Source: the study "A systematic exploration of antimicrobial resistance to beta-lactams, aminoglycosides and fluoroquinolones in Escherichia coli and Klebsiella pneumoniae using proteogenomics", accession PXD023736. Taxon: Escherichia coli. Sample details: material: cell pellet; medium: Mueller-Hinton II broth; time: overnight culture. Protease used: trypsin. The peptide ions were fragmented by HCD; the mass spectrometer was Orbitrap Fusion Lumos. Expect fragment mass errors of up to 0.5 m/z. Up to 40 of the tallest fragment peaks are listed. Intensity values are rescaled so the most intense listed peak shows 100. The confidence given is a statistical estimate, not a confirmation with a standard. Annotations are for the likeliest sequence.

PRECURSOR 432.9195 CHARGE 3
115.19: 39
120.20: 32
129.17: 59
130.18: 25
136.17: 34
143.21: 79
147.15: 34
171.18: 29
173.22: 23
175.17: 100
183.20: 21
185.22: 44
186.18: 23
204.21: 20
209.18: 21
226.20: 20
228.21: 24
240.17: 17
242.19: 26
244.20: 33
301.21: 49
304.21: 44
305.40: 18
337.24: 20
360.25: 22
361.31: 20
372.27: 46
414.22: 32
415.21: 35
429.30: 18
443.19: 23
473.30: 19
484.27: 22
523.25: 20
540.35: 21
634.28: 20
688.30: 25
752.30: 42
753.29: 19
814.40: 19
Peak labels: 147.15 is y1 +K; 244.20 is y2 +P; 372.27 is y3 +K; 443.19 is y4 +A; 814.40 is y7 +AYH; 143.21 is b2 +AA; 242.19 is b6^2; 129.17 is y1-H2O; 226.20 is y2-H2O; 115.19 is a2; 136.17 is immonium Y
Proposed peptide: AAGLGIAYHAKPK
Match probability: 99%
Other candidates: nothing close
Formula: C60H97N17O15; Precursor error: +1.3 ppm; Intensity explained: 33%; Bonds covered: 6 of 12; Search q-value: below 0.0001; Taxon: Escherichia coli; Measured neutral mass: 1295.737 Da